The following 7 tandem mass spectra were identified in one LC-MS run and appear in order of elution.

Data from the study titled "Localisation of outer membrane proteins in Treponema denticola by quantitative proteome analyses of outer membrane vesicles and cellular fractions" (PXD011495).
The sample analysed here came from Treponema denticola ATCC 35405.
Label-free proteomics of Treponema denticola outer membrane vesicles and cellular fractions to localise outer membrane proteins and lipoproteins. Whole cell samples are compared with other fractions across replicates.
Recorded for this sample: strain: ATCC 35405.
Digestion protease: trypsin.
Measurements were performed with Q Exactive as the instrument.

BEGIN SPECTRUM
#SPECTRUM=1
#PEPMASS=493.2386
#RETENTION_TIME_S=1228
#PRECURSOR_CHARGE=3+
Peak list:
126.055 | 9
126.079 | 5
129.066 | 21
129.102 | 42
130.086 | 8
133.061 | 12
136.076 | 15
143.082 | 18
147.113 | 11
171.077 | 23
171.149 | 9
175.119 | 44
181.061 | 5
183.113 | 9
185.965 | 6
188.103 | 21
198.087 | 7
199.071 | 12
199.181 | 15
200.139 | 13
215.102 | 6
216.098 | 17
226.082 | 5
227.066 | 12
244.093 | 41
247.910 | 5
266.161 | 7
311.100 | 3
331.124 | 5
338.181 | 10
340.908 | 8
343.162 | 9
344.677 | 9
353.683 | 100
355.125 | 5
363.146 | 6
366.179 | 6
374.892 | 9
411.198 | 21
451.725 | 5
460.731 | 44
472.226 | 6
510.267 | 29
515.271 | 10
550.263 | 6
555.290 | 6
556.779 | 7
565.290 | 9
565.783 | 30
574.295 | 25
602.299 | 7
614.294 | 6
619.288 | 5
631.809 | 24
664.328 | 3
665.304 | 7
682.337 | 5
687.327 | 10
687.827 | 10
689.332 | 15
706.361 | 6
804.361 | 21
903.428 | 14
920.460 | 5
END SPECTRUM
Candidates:
  NTDQVVDSSSNRR | 99%
Calculated monoisotopic mass: 1476.6917 Da
Share of listed intensity explained: 60%
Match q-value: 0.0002
Neutral mass: 1476.694 Da
Ions assigned: 175.119 is y1 | 188.103 is a2 | 198.087 is b2-H2O | 199.071 is b2-NH3 | 215.102 is internal-VD | 216.098 is b2 | 244.093 is internal-DQ | 331.124 is b3 | 343.162 is internal-DQV | 344.677 is y6-H2O(2+) | 353.683 is y6(2+) | 411.198 is y7(2+) | 451.725 is y8-H2O(2+) | 460.731 is y8(2+) | 510.267 is y9(2+) | 515.271 is y4-NH3 | 565.290 is y10-H2O(2+) | 565.783 is y10-NH3(2+) | 574.295 is y10(2+) | 602.299 is y5-NH3 | 631.809 is y11(2+) | 682.337 is y12(2+) | 689.332 is y6-NH3 | 706.361 is y6 | 804.361 is y7-NH3 | 903.428 is y8-NH3 | 920.460 is y8

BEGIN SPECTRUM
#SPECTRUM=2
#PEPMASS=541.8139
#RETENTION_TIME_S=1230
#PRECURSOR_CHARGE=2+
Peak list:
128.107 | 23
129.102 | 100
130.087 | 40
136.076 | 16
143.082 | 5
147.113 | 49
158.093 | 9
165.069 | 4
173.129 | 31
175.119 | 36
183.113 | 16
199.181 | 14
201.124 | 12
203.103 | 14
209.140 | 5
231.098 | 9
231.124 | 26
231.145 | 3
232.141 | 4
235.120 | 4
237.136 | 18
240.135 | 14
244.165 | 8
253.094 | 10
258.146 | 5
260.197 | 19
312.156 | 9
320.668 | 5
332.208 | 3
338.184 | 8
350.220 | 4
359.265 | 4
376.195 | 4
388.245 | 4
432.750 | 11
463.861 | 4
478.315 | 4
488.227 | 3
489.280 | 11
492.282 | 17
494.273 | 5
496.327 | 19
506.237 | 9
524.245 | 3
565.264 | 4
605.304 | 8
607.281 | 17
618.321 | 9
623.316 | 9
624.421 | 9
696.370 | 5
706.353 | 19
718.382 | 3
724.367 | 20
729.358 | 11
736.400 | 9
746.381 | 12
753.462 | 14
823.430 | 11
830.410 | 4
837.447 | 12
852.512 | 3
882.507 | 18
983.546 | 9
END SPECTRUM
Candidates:
  VTEEKHVIK | 99%
Calculated monoisotopic mass: 1081.6132 Da
Share of listed intensity explained: 54%
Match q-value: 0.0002
Neutral mass: 1081.613 Da
Ions assigned: 129.102 is y1-H2O | 130.087 is y1-NH3 | 147.113 is y1 | 173.129 is a2 | 183.113 is b2-H2O | 201.124 is b2 | 260.197 is y2 | 312.156 is b3-H2O | 350.220 is internal-HVI | 359.265 is y3 | 432.750 is y7-H2O(2+) | 478.315 is y4-H2O | 492.282 is y8(2+) | 494.273 is internal-EKHV | 496.327 is y4 | 524.245 is internal-EEKH | 624.421 is y5 | 696.370 is a6 | 706.353 is b6-H2O | 724.367 is b6 | 753.462 is y6 | 823.430 is b7 | 882.507 is y7 | 983.546 is y8

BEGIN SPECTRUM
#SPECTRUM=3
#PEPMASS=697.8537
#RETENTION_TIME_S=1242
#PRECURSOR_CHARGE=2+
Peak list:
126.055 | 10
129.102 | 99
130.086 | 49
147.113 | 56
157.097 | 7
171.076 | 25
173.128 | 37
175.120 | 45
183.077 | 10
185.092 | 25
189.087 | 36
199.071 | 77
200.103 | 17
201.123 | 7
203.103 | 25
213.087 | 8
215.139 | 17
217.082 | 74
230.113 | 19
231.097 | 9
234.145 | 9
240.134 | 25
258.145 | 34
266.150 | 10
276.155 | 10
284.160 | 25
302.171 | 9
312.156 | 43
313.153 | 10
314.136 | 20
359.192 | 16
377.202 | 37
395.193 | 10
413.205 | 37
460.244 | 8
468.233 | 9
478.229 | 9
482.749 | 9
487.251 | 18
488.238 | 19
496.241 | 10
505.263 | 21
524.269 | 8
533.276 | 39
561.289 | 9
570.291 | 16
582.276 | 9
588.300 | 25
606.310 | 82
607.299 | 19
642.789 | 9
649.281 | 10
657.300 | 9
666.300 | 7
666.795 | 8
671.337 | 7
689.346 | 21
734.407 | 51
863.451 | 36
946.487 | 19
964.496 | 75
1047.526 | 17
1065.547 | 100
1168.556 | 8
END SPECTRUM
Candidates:
  ESITTEKTQTEK | 99%
Calculated monoisotopic mass: 1393.6937 Da
Share of listed intensity explained: 78%
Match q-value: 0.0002
Neutral mass: 1393.693 Da
Ions assigned: 129.102 is y1-H2O | 130.086 is y1-NH3 | 147.113 is y1 | 173.128 is internal-SI-CO | 185.092 is internal-TT-H2O | 189.087 is a2 | 199.071 is b2-H2O | 201.123 is internal-SI | 203.103 is internal-TT | 213.087 is internal-TE-H2O | 215.139 is internal-IT | 217.082 is b2 | 230.113 is internal-TQ | 231.097 is internal-TE | 258.145 is y2-H2O | 276.155 is y2 | 302.171 is a3 | 312.156 is b3-H2O | 359.192 is y3-H2O | 377.202 is y3 | 413.205 is b4-H2O | 460.244 is internal-TTEK | 482.749 is y8(2+) | 487.251 is y4-H2O | 488.238 is y4-NH3 | 505.263 is y4 | 524.269 is y9-H2O(2+) | 533.276 is y9(2+) | 588.300 is y5-H2O | 606.310 is y5 | 689.346 is precursor-NH3(2+) | 734.407 is y6 | 863.451 is y7 | 946.487 is y8-H2O | 964.496 is y8 | 1047.526 is y9-H2O | 1065.547 is y9

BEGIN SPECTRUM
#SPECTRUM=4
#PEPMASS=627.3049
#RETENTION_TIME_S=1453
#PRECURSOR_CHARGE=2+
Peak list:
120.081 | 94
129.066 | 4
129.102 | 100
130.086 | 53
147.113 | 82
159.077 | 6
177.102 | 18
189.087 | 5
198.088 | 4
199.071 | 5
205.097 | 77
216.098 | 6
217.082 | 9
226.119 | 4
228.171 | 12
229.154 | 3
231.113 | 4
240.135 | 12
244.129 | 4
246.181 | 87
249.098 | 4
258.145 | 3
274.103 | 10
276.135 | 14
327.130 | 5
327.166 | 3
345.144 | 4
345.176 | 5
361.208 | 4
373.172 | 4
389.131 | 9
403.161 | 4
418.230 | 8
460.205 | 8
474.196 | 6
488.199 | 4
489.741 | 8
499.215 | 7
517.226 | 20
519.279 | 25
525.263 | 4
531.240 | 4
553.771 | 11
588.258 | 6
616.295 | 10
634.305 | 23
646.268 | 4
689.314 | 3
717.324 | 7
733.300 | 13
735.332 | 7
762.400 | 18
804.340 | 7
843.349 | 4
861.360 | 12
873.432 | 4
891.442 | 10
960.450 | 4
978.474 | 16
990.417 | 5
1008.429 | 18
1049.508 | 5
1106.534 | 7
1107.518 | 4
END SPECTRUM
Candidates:
  FGASEKDTGDVK | 99%
Calculated monoisotopic mass: 1252.5935 Da
Share of listed intensity explained: 88%
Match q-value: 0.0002
Neutral mass: 1252.595 Da
Ions assigned: 120.081 is Imm-F | 129.066 is internal-GA | 129.102 is y1-H2O | 130.086 is y1-NH3 | 147.113 is y1 | 159.077 is internal-AS | 177.102 is a2 | 189.087 is internal-SE-CO | 198.088 is internal-GAS-H2O | 199.071 is internal-SE-H2O | 205.097 is b2 | 216.098 is internal-GAS | 217.082 is internal-SE | 228.171 is y2-H2O | 229.154 is y2-NH3 | 240.135 is internal-EK-H2O | 244.129 is internal-KD | 246.181 is y2 | 258.145 is internal-EK | 274.103 is internal-DTG | 276.135 is b3 | 327.166 is internal-SEK-H2O | 345.176 is internal-SEK | 361.208 is y3 | 373.172 is internal-EKD | 389.131 is internal-DTGD | 418.230 is y4 | 460.205 is internal-SEKD | 474.196 is b5-H2O | 489.741 is y9(2+) | 519.279 is y5 | 525.263 is y10(2+) | 553.771 is y11(2+) | 616.295 is y6-H2O | 634.305 is y6 | 717.324 is b7-H2O | 735.332 is b7 | 762.400 is y7 | 873.432 is y8-H2O | 891.442 is y8 | 978.474 is y9 | 990.417 is b10-H2O | 1008.429 is b10 | 1049.508 is y10 | 1106.534 is y11

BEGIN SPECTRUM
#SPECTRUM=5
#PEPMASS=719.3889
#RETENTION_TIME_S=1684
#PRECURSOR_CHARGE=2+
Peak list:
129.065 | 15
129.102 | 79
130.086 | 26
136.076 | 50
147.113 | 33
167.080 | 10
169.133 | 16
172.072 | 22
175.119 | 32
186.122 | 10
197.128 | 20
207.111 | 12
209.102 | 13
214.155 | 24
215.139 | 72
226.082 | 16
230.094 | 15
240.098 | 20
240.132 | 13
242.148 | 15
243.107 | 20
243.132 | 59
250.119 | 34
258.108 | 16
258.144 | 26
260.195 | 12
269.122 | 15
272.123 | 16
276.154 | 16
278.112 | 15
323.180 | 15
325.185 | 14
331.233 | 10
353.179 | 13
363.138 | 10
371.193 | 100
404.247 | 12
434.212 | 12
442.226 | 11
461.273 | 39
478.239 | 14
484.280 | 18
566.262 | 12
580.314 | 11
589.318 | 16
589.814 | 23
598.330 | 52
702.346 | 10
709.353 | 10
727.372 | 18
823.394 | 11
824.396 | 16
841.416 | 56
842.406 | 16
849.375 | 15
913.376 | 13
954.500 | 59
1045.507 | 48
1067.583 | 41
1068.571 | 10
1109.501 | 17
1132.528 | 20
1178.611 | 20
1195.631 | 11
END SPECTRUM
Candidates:
  LEQLINEHGKEK | 99%
Calculated monoisotopic mass: 1436.7623 Da
Share of listed intensity explained: 62%
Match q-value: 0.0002
Neutral mass: 1436.763 Da
Ions assigned: 129.102 is y1-H2O | 130.086 is y1-NH3 | 147.113 is y1 | 186.122 is internal-GK | 214.155 is internal-QL-CO | 215.139 is a2 | 240.098 is internal-EQ-H2O | 242.148 is internal-QL | 243.132 is b2 | 258.108 is internal-EQ | 258.144 is y2-H2O | 276.154 is y2 | 323.180 is internal-HGK | 353.179 is b3-H2O | 371.193 is b3 | 404.247 is y3 | 461.273 is y4 | 484.280 is b4 | 580.314 is y5-H2O | 589.318 is y10-H2O(2+) | 589.814 is y10-NH3(2+) | 598.330 is y5 | 709.353 is y6-H2O | 727.372 is y6 | 823.394 is y7-H2O | 824.396 is y7-NH3 | 841.416 is y7 | 954.500 is y8 | 1067.583 is y9 | 1178.611 is y10-NH3 | 1195.631 is y10

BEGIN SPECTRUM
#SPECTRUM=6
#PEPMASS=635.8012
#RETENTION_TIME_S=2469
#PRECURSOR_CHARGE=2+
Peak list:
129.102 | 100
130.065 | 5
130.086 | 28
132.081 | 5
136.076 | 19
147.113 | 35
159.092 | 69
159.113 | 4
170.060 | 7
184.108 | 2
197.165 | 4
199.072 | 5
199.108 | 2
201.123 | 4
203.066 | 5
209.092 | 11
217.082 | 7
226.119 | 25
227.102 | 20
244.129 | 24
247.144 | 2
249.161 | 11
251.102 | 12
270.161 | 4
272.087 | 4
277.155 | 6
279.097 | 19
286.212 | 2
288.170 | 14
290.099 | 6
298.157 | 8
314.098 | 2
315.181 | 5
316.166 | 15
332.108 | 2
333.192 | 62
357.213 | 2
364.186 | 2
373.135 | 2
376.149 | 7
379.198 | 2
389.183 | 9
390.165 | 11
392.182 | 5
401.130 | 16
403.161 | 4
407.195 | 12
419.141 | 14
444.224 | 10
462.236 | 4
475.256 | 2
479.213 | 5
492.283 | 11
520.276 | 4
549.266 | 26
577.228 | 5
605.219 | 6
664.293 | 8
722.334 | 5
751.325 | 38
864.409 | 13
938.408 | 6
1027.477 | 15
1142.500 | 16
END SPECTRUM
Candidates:
  KDYISDSEWK | 99%
Calculated monoisotopic mass: 1269.5877 Da
Share of listed intensity explained: 86%
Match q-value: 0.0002
Neutral mass: 1269.588 Da
Ions assigned: 129.102 is y1-H2O | 130.086 is y1-NH3 | 136.076 is Imm-Y | 147.113 is y1 | 159.092 is Imm-W | 199.072 is internal-SE-H2O | 201.123 is internal-IS | 203.066 is internal-SD | 217.082 is internal-SE | 226.119 is b2-H2O | 227.102 is b2-NH3 | 244.129 is b2 | 249.161 is internal-YI-CO | 251.102 is internal-DY-CO | 272.087 is internal-SDS-H2O | 277.155 is internal-YI | 279.097 is internal-DY | 290.099 is internal-SDS | 314.098 is internal-DSE-H2O | 315.181 is y2-H2O | 316.166 is y2-NH3 | 332.108 is internal-DSE | 333.192 is y2 | 364.186 is internal-YIS | 379.198 is a3 | 389.183 is b3-H2O | 390.165 is b3-NH3 | 392.182 is internal-DYI | 403.161 is internal-SEW | 407.195 is b3 | 419.141 is internal-SDSE | 444.224 is y3-H2O | 462.236 is y3 | 479.213 is internal-DYIS | 492.283 is a4 | 520.276 is b4 | 549.266 is y4 | 664.293 is y5 | 722.334 is b6 | 751.325 is y6 | 864.409 is y7 | 938.408 is b8 | 1027.477 is y8 | 1142.500 is y9

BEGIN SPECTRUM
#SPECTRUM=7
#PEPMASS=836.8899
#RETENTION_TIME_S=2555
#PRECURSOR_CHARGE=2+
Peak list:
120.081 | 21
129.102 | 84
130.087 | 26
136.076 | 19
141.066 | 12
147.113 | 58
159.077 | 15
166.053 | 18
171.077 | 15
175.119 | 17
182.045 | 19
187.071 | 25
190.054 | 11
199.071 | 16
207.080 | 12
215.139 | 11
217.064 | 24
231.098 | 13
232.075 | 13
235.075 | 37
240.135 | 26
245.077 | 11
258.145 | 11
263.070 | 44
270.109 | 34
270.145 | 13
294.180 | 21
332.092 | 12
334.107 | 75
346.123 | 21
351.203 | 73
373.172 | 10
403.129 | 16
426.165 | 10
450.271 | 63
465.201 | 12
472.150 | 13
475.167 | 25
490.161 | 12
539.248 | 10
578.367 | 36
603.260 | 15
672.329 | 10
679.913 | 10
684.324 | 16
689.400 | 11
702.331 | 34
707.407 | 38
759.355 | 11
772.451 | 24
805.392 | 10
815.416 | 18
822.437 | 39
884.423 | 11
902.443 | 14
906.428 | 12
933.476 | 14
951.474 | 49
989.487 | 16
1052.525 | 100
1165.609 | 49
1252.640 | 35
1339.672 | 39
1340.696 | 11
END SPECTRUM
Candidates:
  ADM(ox)SSLTEDEKVGFK | 99%
Calculated monoisotopic mass: 1671.7662 Da
Share of listed intensity explained: 74%
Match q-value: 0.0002
Neutral mass: 1671.765 Da
Ions assigned: 120.081 is Imm-F | 129.102 is y1-H2O | 130.087 is y1-NH3 | 147.113 is y1 | 159.077 is a2 | 187.071 is b2 | 207.080 is internal-M(ox)S-CO | 215.139 is internal-LT | 217.064 is internal-M(ox)S-H2O | 231.098 is internal-TE | 235.075 is internal-M(ox)S | 240.135 is internal-EK-H2O | 245.077 is internal-ED | 258.145 is internal-EK | 263.070 is internal-DM(ox) | 270.109 is b3-CH4SO | 294.180 is y2 | 334.107 is b3 | 346.123 is internal-TED | 351.203 is y3 | 373.172 is internal-DEK | 403.129 is b4-H2O | 450.271 is y4 | 475.167 is internal-TEDE | 490.161 is b5-H2O | 578.367 is y5 | 689.400 is y6-H2O | 707.407 is y6 | 822.437 is y7 | 933.476 is y8-H2O | 951.474 is y8 | 1052.525 is y9 | 1165.609 is y10 | 1252.640 is y11 | 1339.672 is y12